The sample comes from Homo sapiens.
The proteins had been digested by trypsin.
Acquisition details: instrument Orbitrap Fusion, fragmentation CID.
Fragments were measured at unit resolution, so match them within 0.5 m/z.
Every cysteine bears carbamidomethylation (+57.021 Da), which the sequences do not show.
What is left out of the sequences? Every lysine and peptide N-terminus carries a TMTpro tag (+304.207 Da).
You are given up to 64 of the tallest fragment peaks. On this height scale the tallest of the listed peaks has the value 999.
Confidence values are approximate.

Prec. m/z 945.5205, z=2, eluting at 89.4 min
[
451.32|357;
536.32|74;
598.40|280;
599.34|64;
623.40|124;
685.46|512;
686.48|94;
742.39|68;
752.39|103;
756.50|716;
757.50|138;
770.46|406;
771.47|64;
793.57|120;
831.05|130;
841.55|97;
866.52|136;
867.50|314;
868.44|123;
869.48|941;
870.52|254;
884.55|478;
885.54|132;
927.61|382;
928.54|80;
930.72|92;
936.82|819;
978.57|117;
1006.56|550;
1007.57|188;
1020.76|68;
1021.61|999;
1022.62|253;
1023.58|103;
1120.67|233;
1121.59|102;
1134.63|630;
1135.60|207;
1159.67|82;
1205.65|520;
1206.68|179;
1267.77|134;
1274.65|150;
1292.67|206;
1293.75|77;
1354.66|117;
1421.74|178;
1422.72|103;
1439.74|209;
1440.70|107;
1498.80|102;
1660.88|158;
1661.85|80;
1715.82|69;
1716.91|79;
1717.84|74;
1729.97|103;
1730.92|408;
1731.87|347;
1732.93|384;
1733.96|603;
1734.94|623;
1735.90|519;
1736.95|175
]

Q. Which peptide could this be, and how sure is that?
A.
* SGSSFVHQASFK, probability 99%

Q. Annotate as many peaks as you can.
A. 451.32 = y1 | 536.32 = b3 | 598.40 = y2 | 599.34 = y2+i | 623.40 = b4 | 685.46 = y3 | 686.48 = y3+i | 742.39 = a5 | 752.39 = b5-H2O | 756.50 = y4 | 757.50 = y4+i | 770.46 = b5 | 771.47 = b5+i | 866.52 = y5-H2O | 867.50 = y5-NH3 | 868.44 = y5-NH3+i | 869.48 = b6 | 870.52 = b6+i | 884.55 = y5 | 885.54 = y5+i | 936.82 = precursor-H2O(2+) | 978.57 = a7 | 1006.56 = b7 | 1007.57 = b7+i | 1021.61 = y6 | 1022.62 = y6+i | 1120.67 = y7 | 1121.59 = y7+i | 1134.63 = b8 | 1135.60 = b8+i | 1205.65 = b9 | 1206.68 = b9+i | 1267.77 = y8 | 1274.65 = b10-H2O | 1292.67 = b10 | 1293.75 = b10+i | 1354.66 = y9 | 1421.74 = b11-H2O | 1439.74 = b11 | 1440.70 = b11+i | 1498.80 = y11